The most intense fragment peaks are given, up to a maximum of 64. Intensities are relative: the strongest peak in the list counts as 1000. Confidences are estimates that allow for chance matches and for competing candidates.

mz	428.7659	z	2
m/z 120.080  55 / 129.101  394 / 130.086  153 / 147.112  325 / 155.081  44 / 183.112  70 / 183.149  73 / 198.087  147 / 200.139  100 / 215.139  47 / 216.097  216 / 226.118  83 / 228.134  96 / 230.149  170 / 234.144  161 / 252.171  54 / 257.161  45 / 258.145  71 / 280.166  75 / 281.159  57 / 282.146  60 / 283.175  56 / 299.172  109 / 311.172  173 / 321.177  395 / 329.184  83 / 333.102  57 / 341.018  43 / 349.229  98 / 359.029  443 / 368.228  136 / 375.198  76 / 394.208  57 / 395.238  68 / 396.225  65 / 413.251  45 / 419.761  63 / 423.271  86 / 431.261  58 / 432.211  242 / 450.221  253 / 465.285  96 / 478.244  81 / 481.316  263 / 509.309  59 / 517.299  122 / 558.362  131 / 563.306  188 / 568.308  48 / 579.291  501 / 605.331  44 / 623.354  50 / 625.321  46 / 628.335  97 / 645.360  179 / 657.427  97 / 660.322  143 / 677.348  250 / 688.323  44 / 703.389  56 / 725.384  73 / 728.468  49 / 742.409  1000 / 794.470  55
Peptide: QAVALVQK - 90%
Theoretical neutral mass: 855.5178 Da; Explained intensity: 19%; Cleavages seen: 4 of 7; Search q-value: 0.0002; Neutral mass: 855.517 Da; Order not fixed by the main ion series: A4-Q7
Identified fragments: 129.101 [y1-H2O] | 147.112 [y1] | 130.086 [y1-NH3] | 558.362 [y5] | 299.172 [b3] | 657.427 [y6] | 465.285 [b5-H2O] | 258.145 [y2-NH3] | 419.761 [precursor-H2O(2+)] | 282.146 [b3-NH3] | 281.159 [b3-H2O] | 728.468 [y7] | 257.161 [y2-H2O]

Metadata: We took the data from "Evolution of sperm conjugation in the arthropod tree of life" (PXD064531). Digest: trypsin. Data acquired on Orbitrap Fusion Lumos.